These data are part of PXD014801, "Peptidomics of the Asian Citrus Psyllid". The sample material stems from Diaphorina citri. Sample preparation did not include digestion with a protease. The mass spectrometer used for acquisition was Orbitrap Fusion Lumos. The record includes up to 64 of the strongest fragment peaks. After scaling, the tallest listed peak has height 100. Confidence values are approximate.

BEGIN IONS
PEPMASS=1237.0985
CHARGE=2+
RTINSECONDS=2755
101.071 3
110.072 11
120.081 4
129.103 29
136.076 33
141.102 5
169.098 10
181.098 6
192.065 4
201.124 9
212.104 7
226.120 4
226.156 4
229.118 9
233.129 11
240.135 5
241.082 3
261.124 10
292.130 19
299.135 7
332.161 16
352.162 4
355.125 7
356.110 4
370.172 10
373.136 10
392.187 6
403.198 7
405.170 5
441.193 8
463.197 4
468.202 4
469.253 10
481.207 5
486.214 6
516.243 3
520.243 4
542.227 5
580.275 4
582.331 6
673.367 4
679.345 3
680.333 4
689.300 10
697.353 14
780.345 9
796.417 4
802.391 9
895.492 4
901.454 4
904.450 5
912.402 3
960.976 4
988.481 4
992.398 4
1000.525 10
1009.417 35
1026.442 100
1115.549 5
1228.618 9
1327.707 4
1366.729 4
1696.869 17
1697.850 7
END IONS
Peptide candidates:
1. QEDIYQPNSAVLDVVIFHRDD [99%]
Mass error: -3.9 ppm | Intensity explained: 32% | Bonds covered: 12 of 20 | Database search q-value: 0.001 | From protein: Allergen Cr-PI (LOC103514781, A0A1S4EI64) | Position in protein: 992-1012 | Taxon: Diaphorina citri | Precursor neutral mass: 2472.182 Da
What each peak is: y3 = 405.170, y4 = 542.227, y5 = 689.300, y6 = 802.391, y7 = 901.454, y8 = 1000.525, y9 = 1115.549, y10 = 1228.618, y11 = 1327.707, y15 = 1696.869, b3 = 373.136, b4 = 486.214, y16-NH3^2 = 904.450, b2-NH3 = 241.082, b3-H2O = 355.125, b3-NH3 = 356.110, b4-H2O = 468.202, a1 = 101.071, int. PNS = 299.135, int. PNSA = 370.172, int. DIYQ = 520.243, imm(H) = 110.072, imm(F) = 120.081, imm(Y) = 136.076